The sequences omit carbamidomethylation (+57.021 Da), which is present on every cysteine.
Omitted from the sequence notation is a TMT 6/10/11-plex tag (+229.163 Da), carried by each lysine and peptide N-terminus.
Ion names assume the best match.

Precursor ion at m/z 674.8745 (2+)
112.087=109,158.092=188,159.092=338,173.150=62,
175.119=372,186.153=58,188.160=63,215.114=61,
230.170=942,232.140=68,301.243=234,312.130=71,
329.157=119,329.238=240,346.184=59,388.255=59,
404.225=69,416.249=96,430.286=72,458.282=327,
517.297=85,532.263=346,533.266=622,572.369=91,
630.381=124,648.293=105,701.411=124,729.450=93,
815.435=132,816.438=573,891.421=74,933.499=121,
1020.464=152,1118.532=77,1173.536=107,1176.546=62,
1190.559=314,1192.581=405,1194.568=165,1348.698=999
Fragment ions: 230.170 is intact tag; 533.266 is y4; 175.119 is y1; 159.092 is immonium W; 158.092 is y1-NH3; 630.381 is b3; 933.499 is y8; 112.087 is immonium R-NH3; 416.249 is b1; 729.450 is b4; 517.297 is b2; 404.225 is y3; 388.255 is a1
Ranked matches:
1) WTLVSEQTR (confidence 99%)
Elemental formula: C57[13C]4H98N15[15N]O18
Calculated mass: 1347.7350 Da
Precursor mass error: -0.4 ppm
Share of listed intensity explained: 38%
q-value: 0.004
From protein: Large ribosomal subunit protein uL15 (RPL27A, P46776)
Taxon: Homo sapiens
Observed mass: 1347.734 Da
Termini: one end was not made by the enzyme

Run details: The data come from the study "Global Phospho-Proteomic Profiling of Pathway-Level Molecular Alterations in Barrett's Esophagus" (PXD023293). Species: Homo sapiens. Conditions of this sample: material: esophageal biopsy; multiplexed: Barrett's esophagus, paired adjacent normal and non-Barrett's control biopsies. Protein cleavage by trypsin. Instrument for these spectra: Q Exactive HF-X. The peak lists were processed by MaxQuant, which moves fragments of known charge to their 1+ m/z.